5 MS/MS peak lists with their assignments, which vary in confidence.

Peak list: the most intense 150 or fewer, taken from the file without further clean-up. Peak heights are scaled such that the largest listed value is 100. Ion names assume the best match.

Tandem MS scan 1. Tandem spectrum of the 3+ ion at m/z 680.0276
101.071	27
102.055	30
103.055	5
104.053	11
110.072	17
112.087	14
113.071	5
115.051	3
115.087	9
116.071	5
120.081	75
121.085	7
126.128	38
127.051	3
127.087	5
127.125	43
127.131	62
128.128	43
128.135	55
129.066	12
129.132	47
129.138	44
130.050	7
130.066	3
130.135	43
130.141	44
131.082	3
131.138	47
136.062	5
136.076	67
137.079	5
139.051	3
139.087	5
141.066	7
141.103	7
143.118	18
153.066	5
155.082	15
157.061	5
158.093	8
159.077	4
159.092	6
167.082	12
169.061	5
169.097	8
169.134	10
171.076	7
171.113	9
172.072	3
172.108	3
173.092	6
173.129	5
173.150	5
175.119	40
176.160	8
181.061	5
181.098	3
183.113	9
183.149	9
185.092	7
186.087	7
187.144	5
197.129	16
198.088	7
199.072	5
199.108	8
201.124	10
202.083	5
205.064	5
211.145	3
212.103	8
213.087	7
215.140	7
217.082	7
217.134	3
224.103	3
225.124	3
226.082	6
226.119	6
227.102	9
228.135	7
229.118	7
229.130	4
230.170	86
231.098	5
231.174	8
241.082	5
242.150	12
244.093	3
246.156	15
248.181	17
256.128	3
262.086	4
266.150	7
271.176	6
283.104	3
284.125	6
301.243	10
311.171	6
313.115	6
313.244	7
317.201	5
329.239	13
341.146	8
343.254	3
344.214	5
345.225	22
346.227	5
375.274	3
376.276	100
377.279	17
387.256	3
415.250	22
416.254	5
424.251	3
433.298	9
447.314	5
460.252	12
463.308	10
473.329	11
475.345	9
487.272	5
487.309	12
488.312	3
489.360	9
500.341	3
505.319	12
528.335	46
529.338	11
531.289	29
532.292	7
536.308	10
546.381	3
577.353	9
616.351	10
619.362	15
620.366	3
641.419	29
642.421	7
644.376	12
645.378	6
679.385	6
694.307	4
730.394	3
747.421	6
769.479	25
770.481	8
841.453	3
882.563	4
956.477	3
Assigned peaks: no ion series assigned
Candidate peptides: none found
Precursor neutral mass: 2037.061 Da

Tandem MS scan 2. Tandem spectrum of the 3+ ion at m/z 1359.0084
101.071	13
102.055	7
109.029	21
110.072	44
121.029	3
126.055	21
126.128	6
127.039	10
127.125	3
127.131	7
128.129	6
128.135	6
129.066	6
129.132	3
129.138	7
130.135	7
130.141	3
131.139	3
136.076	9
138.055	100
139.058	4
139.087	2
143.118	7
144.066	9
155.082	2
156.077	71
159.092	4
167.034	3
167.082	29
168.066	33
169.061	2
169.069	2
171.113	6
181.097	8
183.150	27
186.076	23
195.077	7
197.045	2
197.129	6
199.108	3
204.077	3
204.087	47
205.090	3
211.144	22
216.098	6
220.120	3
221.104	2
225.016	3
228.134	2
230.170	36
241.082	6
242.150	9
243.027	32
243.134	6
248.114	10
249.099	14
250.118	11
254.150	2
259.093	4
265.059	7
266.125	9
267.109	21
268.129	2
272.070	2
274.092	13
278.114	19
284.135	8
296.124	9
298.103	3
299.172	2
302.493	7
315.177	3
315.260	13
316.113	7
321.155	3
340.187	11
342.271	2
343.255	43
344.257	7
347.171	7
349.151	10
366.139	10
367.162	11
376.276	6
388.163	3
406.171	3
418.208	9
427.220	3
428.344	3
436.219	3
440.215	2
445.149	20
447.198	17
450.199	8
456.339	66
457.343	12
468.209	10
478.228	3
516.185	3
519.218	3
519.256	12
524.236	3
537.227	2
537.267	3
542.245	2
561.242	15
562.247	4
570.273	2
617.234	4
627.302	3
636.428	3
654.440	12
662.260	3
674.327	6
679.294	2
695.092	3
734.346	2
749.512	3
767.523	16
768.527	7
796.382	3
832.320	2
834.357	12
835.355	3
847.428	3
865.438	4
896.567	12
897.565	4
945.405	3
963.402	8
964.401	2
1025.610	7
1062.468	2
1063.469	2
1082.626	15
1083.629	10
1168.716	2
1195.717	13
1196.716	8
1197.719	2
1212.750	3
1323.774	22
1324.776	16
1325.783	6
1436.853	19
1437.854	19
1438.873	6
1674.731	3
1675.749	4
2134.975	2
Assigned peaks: no ion series assigned
Candidate peptides: unknown
Precursor neutral mass: 4074.003 Da

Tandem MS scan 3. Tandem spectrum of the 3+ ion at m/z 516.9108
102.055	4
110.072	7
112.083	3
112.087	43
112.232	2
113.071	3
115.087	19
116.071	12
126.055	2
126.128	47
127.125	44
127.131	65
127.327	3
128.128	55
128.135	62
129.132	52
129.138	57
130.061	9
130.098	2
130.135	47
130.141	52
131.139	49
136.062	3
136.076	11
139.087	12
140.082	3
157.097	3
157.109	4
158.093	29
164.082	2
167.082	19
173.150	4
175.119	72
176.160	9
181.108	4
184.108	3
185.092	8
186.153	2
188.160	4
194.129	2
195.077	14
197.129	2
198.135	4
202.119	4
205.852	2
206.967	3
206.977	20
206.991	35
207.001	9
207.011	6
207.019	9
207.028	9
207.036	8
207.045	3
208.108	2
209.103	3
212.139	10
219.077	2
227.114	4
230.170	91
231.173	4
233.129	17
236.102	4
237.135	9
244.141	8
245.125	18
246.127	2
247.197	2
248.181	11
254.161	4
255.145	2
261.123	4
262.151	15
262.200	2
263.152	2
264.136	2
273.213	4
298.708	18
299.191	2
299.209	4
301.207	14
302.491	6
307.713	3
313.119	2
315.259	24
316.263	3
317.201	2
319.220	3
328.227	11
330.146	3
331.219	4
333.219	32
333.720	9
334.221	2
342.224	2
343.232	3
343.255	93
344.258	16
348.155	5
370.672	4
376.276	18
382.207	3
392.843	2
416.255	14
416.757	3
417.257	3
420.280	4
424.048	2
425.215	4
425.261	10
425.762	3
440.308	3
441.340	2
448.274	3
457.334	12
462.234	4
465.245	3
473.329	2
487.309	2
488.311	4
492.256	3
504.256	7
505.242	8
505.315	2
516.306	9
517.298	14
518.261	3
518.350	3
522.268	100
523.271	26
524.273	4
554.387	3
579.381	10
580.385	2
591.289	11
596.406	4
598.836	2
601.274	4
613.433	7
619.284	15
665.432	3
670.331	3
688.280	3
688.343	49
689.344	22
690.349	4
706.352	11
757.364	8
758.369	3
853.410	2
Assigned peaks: 175.119 y1, 262.151 y2, 425.215 y3, 522.268 y4, 343.255 b1, 440.308 b2, 596.406 b3, 298.708 b3^2, 382.207 b4^2, 157.109 y1-H2O, 158.093 y1-NH3, 244.141 y2-H2O, 245.125 y2-NH3, 504.256 y4-H2O, 505.242 y4-NH3, 591.289 y5-H3PO4, 688.343 y6-H3PO4, 579.381 b3-NH3, 665.432 b4-H3PO4, 333.219 b4-H3PO4^2, 465.245 b6-H3PO4^2, 315.259 a1, 233.129 int. PY-CO, 254.161 int. PR, 261.123 int. PY, 330.146 int. PYS-H2O, 348.155 int. PYS, 112.087 imm. R-NH3, 136.076 imm. Y, 230.170 intact tag, 126.128 reporter ion, 127.125 reporter ion, 127.131 reporter ion, 128.128 reporter ion, 128.135 reporter ion, 129.132 reporter ion, 129.138 reporter ion, 130.135 reporter ion, 130.141 reporter ion, 131.139 reporter ion, 231.173 intact tag+i, 246.127 y2-NH3+i, 263.152 y2+i, 299.209 b3^2+i, 316.263 a1+i, 333.720 b4-H3PO4^2+i, 334.221 b4-H3PO4^2+2i, 344.258 b1+i, 523.271 y4+i, 524.273 y4+2i, 580.385 b3-NH3+i, 689.344 y6-H3PO4+i, 690.349 y6-H3PO4+2i
Candidate peptides:
* [TMT6plex]-LPRS[Phospho]PS[Phospho]PYSR | very high, 99%
Mods: a TMT 6/10/11-plex tag on the N-terminus, phosphorylation on S4 and phosphorylation on S6
From protein: Cyclin-dependent kinase 13 (CDK13, Q14004)
Precursor neutral mass: 1547.711 Da

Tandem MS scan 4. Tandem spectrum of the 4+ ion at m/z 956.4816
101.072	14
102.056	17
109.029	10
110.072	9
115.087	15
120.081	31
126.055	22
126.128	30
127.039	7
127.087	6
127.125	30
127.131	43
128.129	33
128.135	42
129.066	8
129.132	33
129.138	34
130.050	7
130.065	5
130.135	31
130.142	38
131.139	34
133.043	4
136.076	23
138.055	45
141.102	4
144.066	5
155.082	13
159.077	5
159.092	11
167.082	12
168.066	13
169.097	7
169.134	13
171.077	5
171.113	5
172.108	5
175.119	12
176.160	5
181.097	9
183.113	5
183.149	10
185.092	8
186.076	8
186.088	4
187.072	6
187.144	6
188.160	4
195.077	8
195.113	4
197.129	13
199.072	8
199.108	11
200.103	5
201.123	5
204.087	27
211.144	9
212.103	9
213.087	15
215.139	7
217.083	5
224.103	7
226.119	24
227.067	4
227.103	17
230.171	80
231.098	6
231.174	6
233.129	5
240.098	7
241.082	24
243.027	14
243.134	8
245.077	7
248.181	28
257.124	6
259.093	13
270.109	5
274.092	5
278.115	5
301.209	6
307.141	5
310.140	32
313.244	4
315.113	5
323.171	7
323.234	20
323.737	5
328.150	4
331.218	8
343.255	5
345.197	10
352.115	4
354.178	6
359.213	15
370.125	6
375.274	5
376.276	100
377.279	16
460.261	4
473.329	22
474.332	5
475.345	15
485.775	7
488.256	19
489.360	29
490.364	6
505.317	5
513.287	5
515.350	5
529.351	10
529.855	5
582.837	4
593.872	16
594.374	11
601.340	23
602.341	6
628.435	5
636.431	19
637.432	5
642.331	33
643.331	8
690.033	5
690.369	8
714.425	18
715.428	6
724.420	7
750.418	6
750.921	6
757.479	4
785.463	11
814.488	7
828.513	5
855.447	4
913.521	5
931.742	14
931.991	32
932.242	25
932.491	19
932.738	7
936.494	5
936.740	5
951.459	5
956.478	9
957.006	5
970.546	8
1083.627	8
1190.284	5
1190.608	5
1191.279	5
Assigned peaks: no ion series assigned
Candidate peptides: no confident match
Precursor neutral mass: 3821.897 Da

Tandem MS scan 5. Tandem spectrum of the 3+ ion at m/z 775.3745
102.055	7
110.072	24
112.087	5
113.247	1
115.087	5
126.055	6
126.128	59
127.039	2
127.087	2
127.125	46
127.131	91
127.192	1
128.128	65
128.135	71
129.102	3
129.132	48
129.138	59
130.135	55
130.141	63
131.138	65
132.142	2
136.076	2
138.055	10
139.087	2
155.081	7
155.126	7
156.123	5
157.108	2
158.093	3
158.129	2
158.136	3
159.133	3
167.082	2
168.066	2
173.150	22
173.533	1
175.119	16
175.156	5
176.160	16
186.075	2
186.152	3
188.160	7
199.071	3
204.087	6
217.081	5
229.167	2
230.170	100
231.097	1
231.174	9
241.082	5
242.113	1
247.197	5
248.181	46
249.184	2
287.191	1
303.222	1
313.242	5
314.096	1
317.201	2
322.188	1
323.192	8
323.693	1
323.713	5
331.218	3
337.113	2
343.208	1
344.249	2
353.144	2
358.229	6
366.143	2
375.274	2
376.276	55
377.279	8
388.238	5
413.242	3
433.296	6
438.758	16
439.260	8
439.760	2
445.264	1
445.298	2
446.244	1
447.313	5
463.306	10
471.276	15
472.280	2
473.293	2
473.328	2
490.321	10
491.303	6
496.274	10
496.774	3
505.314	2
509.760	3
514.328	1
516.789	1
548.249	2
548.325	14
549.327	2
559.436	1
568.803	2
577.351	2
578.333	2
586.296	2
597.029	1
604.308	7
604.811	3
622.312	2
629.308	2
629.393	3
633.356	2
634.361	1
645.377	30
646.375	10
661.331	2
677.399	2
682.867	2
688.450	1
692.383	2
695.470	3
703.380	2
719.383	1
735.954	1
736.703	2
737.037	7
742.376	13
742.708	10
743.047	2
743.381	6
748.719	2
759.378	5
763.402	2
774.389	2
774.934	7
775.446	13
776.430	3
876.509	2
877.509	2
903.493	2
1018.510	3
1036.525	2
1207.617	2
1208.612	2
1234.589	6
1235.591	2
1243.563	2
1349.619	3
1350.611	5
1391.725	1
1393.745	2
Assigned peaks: no ion series assigned
Candidate peptides: unidentified
Precursor neutral mass: 2323.102 Da

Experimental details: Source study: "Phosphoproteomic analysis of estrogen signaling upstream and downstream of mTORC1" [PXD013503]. The biological material was derived from Homo sapiens. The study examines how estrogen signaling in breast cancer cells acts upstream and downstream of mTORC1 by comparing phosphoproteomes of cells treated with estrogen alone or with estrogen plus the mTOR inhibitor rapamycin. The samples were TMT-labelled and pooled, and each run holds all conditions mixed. Instrument: Q Exactive.